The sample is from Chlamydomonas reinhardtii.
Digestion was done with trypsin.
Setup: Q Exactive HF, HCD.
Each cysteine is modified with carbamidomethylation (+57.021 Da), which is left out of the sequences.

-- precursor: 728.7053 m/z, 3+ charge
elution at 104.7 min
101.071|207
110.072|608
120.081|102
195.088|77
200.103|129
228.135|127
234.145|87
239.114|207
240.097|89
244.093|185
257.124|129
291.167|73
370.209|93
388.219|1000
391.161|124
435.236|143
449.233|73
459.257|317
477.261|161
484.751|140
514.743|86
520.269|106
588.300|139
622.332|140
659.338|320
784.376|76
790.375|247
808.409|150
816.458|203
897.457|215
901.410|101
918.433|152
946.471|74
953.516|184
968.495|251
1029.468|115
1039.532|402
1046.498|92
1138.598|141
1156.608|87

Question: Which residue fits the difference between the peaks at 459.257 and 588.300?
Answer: The observed gap, 129.043, agrees with the residue mass of glutamate (E), 129.043.

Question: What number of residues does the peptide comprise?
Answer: It has 22 residues.

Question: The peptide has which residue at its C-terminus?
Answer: K = lysine.

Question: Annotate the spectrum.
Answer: y(2) +SK = 234.145, y(3) +G = 291.167, y(4) +P = 388.219, y(5) +A = 459.257, y(6) +E = 588.300, y(7) +A = 659.338, y(8) +M = 790.375, y(9) +Q = 918.433, y(10) +Q = 1046.498, b(2) +AQ = 200.103, b(8) = 784.376, b(9) +L = 897.457, b(9)++ = 449.233, b(10) +A = 968.495, b(10)++ = 484.751, b(11) +A = 1039.532, b(11)++ = 520.269, b(12) +V = 1138.598, y(4)-H2O = 370.209, y(9)-NH3 = 901.410, y(10)-NH3 = 1029.468, y(10)-H2O++ = 514.743, internal VQ = 228.135, internal QQ = 257.124, Imm-Q = 101.071, Imm-H = 110.072, Imm-F = 120.081

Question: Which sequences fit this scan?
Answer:
* AQFVHSGGLAAVQQMAEAPGSK - 99%
Another precursor seems to contribute: DGAFIHGLTLEGAR [z=2] - b(3) = 244.093, b(4) = 391.161, y(8) = 816.458, y(9) = 953.516